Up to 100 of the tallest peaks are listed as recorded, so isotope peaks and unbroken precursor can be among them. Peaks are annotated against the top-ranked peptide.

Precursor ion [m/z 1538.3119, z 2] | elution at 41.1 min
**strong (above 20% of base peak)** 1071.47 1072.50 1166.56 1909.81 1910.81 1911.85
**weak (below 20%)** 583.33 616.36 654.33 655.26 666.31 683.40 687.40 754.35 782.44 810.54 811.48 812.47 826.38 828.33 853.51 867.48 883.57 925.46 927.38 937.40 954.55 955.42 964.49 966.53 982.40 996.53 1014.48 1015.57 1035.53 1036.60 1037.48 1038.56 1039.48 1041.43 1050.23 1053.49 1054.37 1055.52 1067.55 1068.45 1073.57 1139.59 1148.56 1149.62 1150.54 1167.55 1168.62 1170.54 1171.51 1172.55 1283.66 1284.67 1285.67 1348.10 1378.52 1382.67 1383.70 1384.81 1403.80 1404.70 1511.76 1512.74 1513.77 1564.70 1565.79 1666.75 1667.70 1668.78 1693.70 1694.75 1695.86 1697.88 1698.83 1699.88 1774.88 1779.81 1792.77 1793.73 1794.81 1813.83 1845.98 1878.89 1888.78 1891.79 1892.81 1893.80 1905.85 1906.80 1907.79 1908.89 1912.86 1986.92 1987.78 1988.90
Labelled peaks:
782.44,b8
853.51,b9
954.55,a10
982.40,b10
1014.48,y9
1015.57,y9 M+1
1036.60,b11-NH3
1037.48,b11-NH3 M+1
1053.49,b11
1054.37,b11 M+1
1071.47,y10
1072.50,y10 M+1
1148.56,b12-H2O
1166.56,b12
1167.55,b12 M+1
1170.54,y11
1171.51,y11 M+1
1283.66,y12
1284.67,y12 M+1
1378.52,b14
1382.67,y13
1383.70,y13 M+1
1403.80,y26++
1511.76,y14
1512.74,y14 M+1
1564.70,b15
1565.79,b15 M+1
1693.70,b16
1694.75,b16 M+1
1697.88,y15
1792.77,b17
1793.73,b17 M+1
1891.79,y17-H2O
1905.85,b18
1906.80,b18 M+1
1909.81,y17
1910.81,y17 M+1
1986.92,b19-H2O
1987.78,b19-H2O M+1
Interpretation: VAVLQGDVAEALPDWEVIVGPTEAMQIPK (prob. 0.99)
Elemental formula: C139H223N33O43S
Monoisotopic mass: 3074.5998 Da
Mass error: +3.1 ppm
Intensity explained: 72%
Stretches of unproven order: V1-V3, L4-V8, P13-D14, P21-K29

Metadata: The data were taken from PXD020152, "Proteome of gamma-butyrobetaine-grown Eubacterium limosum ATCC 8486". The sample was sourced from Eubacterium limosum. Conditions of this sample: strain: ATCC 8486; genome: CP019962.1; material: cells; treatment: gamma-butyrobetaine as growth substrate; dose: 50 mM; medium: defined anaerobic low salt medium. The proteins had been digested by trypsin. Run on Orbitrap Fusion. The fragment scans are low resolution (about ±0.5 m/z).